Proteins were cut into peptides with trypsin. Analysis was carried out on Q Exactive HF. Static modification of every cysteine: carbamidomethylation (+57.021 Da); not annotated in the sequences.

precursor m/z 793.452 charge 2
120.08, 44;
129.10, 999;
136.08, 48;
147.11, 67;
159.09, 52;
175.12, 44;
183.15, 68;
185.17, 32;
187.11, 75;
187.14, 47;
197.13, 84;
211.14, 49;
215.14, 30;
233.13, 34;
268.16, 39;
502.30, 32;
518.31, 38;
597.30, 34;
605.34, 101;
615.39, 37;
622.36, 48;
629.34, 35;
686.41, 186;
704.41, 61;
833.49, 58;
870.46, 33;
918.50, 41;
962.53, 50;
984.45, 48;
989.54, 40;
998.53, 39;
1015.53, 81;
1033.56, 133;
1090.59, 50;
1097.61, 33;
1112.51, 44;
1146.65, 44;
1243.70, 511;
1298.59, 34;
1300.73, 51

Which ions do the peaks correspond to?
147.11: y(1); 502.30: y(4); 615.39: y(5); 833.49: y(7); 962.53: y(8); 1033.56: y(9); 1146.65: y(10); 1243.70: y(11); 622.36: y(11)^2; 129.10: y(1)-18; 187.11: a(2); 120.08: immonium F

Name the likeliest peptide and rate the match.
DVKPIAEFALQQVK
Confidence: very high

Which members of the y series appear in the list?
y1, y4, y5, y7, y8, y9, y10 and y11.

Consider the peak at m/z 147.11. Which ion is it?
That's y(1) at m/z 147.11, in other words the last residue (K), charge 1+.

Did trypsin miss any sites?
Missed sites: 0.